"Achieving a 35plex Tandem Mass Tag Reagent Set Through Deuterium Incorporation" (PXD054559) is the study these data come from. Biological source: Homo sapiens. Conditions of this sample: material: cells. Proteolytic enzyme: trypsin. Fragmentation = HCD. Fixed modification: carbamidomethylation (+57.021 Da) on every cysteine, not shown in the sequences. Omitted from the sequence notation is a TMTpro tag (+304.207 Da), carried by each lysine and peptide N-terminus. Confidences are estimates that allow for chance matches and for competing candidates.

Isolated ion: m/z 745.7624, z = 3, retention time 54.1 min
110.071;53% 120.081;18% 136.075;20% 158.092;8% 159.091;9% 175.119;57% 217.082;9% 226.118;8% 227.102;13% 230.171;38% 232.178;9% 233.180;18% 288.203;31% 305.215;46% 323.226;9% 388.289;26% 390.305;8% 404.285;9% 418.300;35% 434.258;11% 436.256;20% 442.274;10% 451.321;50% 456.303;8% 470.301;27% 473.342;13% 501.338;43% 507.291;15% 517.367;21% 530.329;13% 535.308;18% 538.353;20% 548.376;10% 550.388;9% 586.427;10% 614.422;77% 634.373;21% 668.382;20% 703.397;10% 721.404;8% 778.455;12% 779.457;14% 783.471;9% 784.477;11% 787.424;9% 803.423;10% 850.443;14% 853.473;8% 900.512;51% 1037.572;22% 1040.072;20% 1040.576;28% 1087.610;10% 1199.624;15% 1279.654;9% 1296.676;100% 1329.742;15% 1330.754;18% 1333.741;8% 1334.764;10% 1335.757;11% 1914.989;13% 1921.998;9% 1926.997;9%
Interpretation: MAKPPSDIQEIELR [99%]
Modified residues: only the fixed ones; Molecular formula: C86[13C]14H169N21[15N]4O29S; Bond coverage: 9 of 13; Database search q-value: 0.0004; Protein match: Nesprin-2 (SYNE2, Q8WXH0); Order not fixed by the main ion series: P5-D7, Q9-E10, I11-E12
Marked peaks:
- y1, 175.12
- y2, 288.20
- y4, 530.33
- y6, 787.42
- y7, 900.51
- y10, 1199.62
- y11, 1296.68
- b1, 436.26
- b2, 507.29
- b3 2+, 470.30
- b7, 1335.76
- b7 2+, 668.38
- b10 2+, 853.47
- y1-NH3, 158.09
- y11-NH3, 1279.65
- whole tag, 305.22